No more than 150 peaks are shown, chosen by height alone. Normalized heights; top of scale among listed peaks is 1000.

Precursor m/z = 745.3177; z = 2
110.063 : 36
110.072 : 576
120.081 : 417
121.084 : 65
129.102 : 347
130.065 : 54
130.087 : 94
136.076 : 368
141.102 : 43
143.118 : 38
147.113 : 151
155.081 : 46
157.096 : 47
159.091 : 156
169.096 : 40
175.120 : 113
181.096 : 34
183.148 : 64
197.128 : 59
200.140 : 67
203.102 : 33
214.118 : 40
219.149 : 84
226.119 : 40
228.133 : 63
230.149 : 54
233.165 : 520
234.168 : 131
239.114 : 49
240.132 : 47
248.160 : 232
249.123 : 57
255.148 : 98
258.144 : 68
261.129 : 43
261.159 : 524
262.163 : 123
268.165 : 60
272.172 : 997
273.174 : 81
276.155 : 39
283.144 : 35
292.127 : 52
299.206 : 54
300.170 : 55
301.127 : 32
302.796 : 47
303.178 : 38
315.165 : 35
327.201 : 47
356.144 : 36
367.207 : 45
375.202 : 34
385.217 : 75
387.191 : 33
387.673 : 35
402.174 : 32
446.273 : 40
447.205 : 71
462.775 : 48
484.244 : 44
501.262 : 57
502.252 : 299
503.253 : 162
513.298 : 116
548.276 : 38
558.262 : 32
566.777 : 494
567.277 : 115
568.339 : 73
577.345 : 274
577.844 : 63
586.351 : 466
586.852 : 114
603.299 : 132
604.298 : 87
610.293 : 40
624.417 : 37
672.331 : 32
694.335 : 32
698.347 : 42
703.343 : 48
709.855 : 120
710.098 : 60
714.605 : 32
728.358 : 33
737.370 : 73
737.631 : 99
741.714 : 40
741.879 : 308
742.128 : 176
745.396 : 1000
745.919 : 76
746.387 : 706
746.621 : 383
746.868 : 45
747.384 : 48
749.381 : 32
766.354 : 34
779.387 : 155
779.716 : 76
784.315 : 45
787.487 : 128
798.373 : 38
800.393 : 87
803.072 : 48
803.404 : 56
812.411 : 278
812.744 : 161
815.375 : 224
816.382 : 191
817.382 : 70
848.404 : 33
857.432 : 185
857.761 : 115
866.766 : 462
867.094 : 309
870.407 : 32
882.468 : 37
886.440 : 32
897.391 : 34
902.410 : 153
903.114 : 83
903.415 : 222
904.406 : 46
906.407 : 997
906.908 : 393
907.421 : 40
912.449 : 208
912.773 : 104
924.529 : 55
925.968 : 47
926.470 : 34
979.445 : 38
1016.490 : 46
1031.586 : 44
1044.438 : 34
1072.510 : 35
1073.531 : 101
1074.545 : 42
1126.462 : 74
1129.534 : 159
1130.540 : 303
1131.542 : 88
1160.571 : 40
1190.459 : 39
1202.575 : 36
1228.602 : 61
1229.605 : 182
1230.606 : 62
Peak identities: 136.076 is immonium Y, 159.091 is immonium W, 175.120 is y1, 255.148 is y2-17, 272.172 is y2, 273.174 is y2+i, 300.170 is b2, 447.205 is b3, 1126.462 is y9-64, 1190.459 is y9
Shortlist:
  WLM(ox)MQSYM(ox)DPR, probability 60%
  WLM(ox)M(ox)QSYMDPR, probability 20%
  WLMM(ox)QSYM(ox)DPR, probability 5%
The doubt is over which residue is modified.
Protein match: Protein PRRC2C (Prrc2c, Q3TLH4)
Protein positions: 713-723
Neutral mass: 1488.621 Da

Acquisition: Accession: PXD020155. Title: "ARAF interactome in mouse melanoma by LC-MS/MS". In terms of species, the sample is from Mus musculus. Recorded for this sample: strain: NRAS-mutated mouse melanoma cells; material: cultured melanoma cells; medium: HAM F-12 with 10% fetal bovine serum; extract: anti-ARAF immunoprecipitation, on-bead tryptic digest. The protease here was trypsin. Note that the data were acquired on Q Exactive HF-X with HCD fragmentation.